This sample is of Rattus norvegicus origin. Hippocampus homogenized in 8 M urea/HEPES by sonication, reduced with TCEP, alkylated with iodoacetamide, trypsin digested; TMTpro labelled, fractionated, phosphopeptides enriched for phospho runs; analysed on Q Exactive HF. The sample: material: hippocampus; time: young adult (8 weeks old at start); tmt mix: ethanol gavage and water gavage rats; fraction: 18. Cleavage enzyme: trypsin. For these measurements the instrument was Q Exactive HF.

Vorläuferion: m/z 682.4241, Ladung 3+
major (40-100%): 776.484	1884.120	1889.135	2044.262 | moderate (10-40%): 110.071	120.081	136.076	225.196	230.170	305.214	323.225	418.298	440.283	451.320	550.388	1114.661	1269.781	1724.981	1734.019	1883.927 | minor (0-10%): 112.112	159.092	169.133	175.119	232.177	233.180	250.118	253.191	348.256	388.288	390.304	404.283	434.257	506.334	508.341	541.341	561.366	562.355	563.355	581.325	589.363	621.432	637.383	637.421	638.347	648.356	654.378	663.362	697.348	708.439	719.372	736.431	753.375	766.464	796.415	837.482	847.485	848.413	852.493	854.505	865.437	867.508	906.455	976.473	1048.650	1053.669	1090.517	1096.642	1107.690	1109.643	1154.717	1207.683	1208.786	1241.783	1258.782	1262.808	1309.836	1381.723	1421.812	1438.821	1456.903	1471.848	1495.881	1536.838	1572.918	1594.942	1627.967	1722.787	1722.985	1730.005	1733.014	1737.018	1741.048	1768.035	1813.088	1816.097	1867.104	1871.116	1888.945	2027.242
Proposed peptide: [TMTpro]-LGNFTK[TMTpro]PEVK[TMTpro] 0.99
Modified residues: a TMTpro tag on the N-terminus, a TMTpro tag on K6 and a TMTpro tag on K10
Monoisotopic mass: 2044.2502 Da
Intensity explained: 24%
Bond coverage: 7 of 9
Measured neutral mass: 2044.250 Da
Order taken from the database: G2-N3, P7-E8
Assigned peaks: 120.081 [immonium F], 305.214 [tag ion], 390.304 [a(1)], 418.298 [b(1)], 451.320 [y(1)], 550.388 [y(2)], 561.366 [a(3)], 589.363 [b(3)], 708.439 [a(4)], 736.431 [b(4)], 776.484 [y(4)], 837.482 [b(5)], 1208.786 [y(5)], 1241.783 [a(6)], 1269.781 [b(6)], 1309.836 [y(6)], 1456.903 [y(7)], 1495.881 [b(8)], 1594.942 [b(9)], 1627.967 [y(9)]